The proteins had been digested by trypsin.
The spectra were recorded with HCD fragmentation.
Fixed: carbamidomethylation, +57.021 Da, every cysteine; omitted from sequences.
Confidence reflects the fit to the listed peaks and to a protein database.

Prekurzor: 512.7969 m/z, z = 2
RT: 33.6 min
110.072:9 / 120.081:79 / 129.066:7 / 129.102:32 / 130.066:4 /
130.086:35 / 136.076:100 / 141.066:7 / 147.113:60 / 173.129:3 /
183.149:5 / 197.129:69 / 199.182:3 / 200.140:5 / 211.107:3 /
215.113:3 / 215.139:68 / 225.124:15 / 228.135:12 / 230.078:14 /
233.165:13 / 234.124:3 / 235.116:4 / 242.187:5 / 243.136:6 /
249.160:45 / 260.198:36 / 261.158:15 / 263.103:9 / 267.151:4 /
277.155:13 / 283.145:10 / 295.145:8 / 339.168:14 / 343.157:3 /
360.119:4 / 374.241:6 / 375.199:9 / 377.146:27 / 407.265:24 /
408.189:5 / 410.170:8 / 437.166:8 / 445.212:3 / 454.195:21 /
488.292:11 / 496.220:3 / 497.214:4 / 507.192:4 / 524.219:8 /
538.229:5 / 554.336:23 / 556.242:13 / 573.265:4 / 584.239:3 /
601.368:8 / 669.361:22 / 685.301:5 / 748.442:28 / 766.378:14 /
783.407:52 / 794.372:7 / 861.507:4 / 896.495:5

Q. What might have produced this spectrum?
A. YLFINLNK
How sure: 98%

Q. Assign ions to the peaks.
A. 147.113 -> y(1)+; 261.158 -> y(2)+; 374.241 -> y(3)+; 488.292 -> y(4)+; 601.368 -> y(5)+; 748.442 -> y(6)+; 861.507 -> y(7)+; 277.155 -> b(2)+; 129.102 -> y(1)-H2O+; 130.086 -> y(1)-NH3+; 249.160 -> a(2)+; 120.081 -> immonium F; 136.076 -> immonium Y
Probable co-eluting peptide: ELNDFFLK [z=2] - 243.136 -> b(2)+; 260.198 -> y(2)+; 407.265 -> y(3)+; 554.336 -> y(4)+; 669.361 -> y(5)+; 783.407 -> y(6)+; 896.495 -> y(7)+